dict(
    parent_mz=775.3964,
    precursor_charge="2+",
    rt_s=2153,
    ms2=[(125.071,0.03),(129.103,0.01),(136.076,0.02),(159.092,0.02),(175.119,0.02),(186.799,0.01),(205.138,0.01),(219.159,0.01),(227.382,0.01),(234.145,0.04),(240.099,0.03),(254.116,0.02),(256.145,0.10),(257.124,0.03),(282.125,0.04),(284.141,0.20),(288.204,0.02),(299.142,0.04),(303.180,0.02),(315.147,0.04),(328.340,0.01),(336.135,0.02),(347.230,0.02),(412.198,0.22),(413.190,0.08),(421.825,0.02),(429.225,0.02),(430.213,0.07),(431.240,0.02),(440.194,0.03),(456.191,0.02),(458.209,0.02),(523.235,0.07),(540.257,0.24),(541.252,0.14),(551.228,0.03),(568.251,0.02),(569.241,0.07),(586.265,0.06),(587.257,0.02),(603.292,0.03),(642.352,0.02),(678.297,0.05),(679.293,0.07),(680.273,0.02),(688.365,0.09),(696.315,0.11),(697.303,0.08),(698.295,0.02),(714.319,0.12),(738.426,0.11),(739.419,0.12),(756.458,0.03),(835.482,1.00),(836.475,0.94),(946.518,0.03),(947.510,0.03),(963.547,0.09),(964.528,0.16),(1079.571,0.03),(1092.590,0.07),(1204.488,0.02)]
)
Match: SSPWQQPPPLQ[Deamidated]QR
Assignment confidence: fairly high, 90%
Modifications: deamidation on Q11
Formula: C69H104N20O21
Intensity explained: 49%
Protein's organism: Homo sapiens
Interpreted peaks: 159.092 is Imm-W, 175.119 is y1, 254.116 is b3-H2O, 303.180 is y2, 412.198 is internal PWQ, 430.213 is a4, 440.194 is b4-H2O, 458.209 is b4, 540.257 is internal PWQQ, 568.251 is b5-H2O, 569.241 is b5-NH3, 586.265 is b5, 642.352 is y5, 688.365 is y11^2, 696.315 is b6-H2O, 697.303 is b6-NH3, 714.319 is b6, 739.419 is y6, 836.475 is y7, 947.510 is y8-NH3, 964.528 is y8, 1092.590 is y9

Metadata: Species: Homo sapiens. Proteins were subjected to digestion with trypsin. Tandem mass spectra were obtained by HCD.